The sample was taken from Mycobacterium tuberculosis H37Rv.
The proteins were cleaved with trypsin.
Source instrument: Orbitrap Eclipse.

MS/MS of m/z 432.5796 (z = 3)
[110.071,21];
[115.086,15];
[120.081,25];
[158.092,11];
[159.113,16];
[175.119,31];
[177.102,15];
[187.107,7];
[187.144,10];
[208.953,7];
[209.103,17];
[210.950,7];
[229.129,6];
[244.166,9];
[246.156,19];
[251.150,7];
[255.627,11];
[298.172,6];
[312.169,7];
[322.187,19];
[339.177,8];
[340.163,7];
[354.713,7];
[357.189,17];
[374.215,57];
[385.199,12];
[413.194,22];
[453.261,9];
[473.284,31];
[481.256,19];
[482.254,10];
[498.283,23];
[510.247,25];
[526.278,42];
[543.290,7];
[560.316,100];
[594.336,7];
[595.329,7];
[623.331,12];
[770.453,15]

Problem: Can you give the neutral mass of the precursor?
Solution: In daltons, 1294.717, from (m/z − 1.00728) × 3.

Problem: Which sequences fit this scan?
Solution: GFAHLPISVQAR
Match probability: 99%
Also possible: none close

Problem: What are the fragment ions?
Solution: {"560.316": "y5", "374.215": "y3", "526.278": "b5", "175.119": "y1", "473.284": "y4", "120.081": "immonium F", "498.283": "a5", "413.194": "b4", "110.071": "immonium H", "322.187": "int. AHL", "246.156": "y2", "209.103": "int. AH", "357.189": "y3-NH3", "159.113": "int. SV-CO", "177.102": "a2", "770.453": "y7", "623.331": "b6", "385.199": "a4", "158.092": "y1-NH3", "543.290": "y5-NH3", "312.169": "b6 2+", "187.107": "int. SV", "251.150": "int. HL", "229.129": "y2-NH3"}